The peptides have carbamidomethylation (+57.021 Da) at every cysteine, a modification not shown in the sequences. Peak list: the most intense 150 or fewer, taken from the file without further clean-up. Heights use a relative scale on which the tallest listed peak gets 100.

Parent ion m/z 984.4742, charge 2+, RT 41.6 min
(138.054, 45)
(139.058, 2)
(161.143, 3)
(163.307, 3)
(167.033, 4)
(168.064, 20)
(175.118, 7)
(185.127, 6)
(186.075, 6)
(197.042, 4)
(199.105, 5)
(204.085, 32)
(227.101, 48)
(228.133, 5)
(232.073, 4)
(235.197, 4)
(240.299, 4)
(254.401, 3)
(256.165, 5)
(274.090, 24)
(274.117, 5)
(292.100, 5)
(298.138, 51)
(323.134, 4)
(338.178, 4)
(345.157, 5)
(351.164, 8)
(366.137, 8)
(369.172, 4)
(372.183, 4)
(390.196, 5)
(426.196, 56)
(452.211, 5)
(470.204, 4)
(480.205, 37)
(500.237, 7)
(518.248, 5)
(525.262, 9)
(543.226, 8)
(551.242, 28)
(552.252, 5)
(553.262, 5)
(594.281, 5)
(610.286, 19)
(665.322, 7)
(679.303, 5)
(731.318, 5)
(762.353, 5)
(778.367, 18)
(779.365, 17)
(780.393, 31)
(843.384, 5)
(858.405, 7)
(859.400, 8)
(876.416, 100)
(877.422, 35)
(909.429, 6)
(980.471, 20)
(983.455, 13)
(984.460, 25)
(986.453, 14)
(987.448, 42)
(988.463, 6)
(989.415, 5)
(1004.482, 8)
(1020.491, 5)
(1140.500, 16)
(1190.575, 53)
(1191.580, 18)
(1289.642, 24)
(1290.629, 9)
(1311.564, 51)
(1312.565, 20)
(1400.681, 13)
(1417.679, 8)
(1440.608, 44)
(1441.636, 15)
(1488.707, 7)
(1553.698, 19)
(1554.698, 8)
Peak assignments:
- 390.20: y3 +QDK
- 518.25: y4 +Q
- 665.32: y5 +F
- 876.42: y7 +PN
- 1004.48: y8 +Q
- 1190.58: y10 +SV
- 1289.64: y11 +V
- 351.16: b4
- 480.21: b5 +E
- 551.24: b6 +A
- 679.30: b7 +Q
- 778.37: b8 +V
- 372.18: y3-H2O
- 858.41: y7-H2O
- 986.45: y8-H2O
- 987.45: y8-NH3
- 1400.68: y12-NH3
- 452.21: a5
- 298.14: int. APE
- 369.17: int. AAPE
- 426.20: int. PEAQ
- 525.26: int. PEAQV
- 779.37: b8 isotope
- 877.42: y7 isotope
- 1191.58: y10 isotope
Proposed peptide: (-17.03)-QAAPEAQVSVQPNFQQDK [almost certain, 99%]
Chemical formula: C85H130N24O30; Theoretical neutral mass: 1966.9385 Da; Backbone bonds with an ion: 10 of 17; Protein match: Prostaglandin-H2 D-isomerase (PTGDS, P41222); Protein positions: 21-38; Order not shown by the fragments: Q1-P4, S9-V10, P12-N13, Q16-K18
Probable co-eluting peptide: LAACLEGNCAEGLGTNYR, 2+, precursor 984.95. Ions: y1 175.12, b2 185.13, b3 256.17, y2 338.18, y7 780.39, y9 980.47, b9 989.42, y10 1140.50, y12 1311.56, y13 1440.61, y14 1553.70

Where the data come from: Taxonomy: Homo sapiens. Recorded for this sample: material: urine; method: MStern blot, Q Exactive, 75 min gradient, DDA. For these spectra the fragmentation method was HCD.